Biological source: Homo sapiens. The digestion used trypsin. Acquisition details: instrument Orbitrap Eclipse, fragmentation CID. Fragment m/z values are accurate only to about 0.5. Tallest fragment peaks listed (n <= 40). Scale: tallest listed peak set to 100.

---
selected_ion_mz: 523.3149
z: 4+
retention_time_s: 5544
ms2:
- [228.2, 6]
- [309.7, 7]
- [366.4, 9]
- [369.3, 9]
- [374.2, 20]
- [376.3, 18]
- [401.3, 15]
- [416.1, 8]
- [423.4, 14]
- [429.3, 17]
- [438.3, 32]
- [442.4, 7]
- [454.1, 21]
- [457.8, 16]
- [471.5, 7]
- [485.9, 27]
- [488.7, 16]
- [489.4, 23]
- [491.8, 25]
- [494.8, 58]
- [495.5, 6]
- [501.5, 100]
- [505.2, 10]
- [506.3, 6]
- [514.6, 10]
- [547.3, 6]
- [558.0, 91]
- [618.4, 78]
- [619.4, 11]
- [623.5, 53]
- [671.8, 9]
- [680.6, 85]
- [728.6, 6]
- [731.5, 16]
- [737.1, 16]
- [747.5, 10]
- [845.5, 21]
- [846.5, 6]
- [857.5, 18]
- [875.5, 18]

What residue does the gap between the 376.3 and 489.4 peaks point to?
The two peaks differ by 113.1; this matches leucine or isoleucine (L/I), residue mass 113.1.

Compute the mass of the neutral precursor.
2089.230 Da, obtained as 4 × (m/z − 1.00728).

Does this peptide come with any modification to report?
Affirmative: a TMTpro tag on the N-terminus and a TMTpro tag on K10.

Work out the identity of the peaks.
369.3 [y3 +GHR]; 401.3 [y4^2 +K[TMTpro]]; 457.8 [y5^2 +L]; 501.5 [y6^2 +S]; 558.0 [y7^2 +L]; 623.5 [y8^2 +M]; 416.1 [y8^3]; 680.6 [y9^2 +N]; 454.1 [y9^3]; 737.1 [y10^2 +L]; 491.8 [y10^3]; 376.3 [b1 +[TMTpro]-A]; 489.4 [b2 +L]; 618.4 [b3 +E]; 309.7 [b3^2]; 731.5 [b4 +L]; 845.5 [b5 +N]; 423.4 [b5^2]; 488.7 [b6^2 +M]; 366.4 [b4^2 or y7-H2O^3]; 619.4 [b3 13C]; 846.5 [b5 13C]

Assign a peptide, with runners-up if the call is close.
[TMTpro]-ALELNMLSLK[TMTpro]GHR
Assignment confidence: firm

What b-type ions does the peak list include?
b1, b2, b3, b4, b5 and b6.

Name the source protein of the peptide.
Phosphoserine aminotransferase (PSAT1, Q9Y617), residues 324 to 336.